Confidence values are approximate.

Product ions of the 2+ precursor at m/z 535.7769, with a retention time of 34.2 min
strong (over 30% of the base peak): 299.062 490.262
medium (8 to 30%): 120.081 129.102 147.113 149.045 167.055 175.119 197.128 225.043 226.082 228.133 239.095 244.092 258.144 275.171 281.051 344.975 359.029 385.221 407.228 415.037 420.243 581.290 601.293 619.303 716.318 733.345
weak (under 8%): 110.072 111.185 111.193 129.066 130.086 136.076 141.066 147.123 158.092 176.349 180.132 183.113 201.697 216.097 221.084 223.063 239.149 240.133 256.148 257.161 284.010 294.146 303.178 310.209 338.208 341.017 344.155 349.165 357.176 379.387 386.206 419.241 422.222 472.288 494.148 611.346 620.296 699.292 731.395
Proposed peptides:
1. (pyro)-QLLNESQQK (confident, 99%)
Mass error: -1.1 ppm
Observed mass: 1069.539 Da
Order taken from the database: Q1-L3, S6-Q7
Assigned peaks: {"y1-H2O": 129.102, "y1-NH3": 130.086, "y1": 147.113, "a2": 197.128, "y2-H2O": 257.161, "y2-NH3": 258.144, "y2": 275.171, "a3": 310.209, "b3": 338.208, "internal-SQQ": 344.155, "internal-LNE": 357.176, "y3-H2O": 385.221, "y3-NH3": 386.206, "y4": 490.262, "b5": 581.290, "y5-H2O": 601.293, "y5": 619.303, "y6-NH3": 716.318, "y6": 733.345}

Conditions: Organism of origin: Homo sapiens. Protease used: trypsin. How were the ions fragmented? By HCD.